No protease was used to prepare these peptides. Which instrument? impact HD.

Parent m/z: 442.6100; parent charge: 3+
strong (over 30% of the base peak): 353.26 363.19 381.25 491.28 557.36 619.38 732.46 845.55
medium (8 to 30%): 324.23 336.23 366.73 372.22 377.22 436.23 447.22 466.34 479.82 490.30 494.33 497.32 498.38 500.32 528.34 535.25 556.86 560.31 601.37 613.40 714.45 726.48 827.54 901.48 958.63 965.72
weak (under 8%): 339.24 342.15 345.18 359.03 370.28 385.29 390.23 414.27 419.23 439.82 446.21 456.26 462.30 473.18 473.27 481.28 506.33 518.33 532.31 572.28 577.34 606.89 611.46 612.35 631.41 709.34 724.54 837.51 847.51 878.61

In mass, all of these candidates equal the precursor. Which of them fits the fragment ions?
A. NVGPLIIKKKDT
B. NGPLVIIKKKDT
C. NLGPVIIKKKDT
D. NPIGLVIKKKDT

Pick A, NVGPLIIKKKDT. Tally of matched b and y ions: 11 for A, 7 for B, 7 for C and 5 for D.

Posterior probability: 99%
Peaks accounted for: 363.19 [y3], 491.28 [y4], 619.38 [y5], 732.46 [y6], 366.73 [y6(2+)], 845.55 [y7], 958.63 [y8], 479.82 [y8(2+)], 528.34 [y9(2+)], 556.86 [y10(2+)], 481.28 [b5], 345.18 [y3-H2O], 601.37 [y5-H2O], 714.45 [y6-H2O], 827.54 [y7-H2O], 414.27 [y7-H2O(2+)], 577.34 [b6-NH3], 324.23 [internal-PLI], 370.28 [internal-IKK], 381.25 [internal-GPLI], 385.29 [internal-KKK], 498.38 [internal-IKKK], 500.32 [internal-KKKD]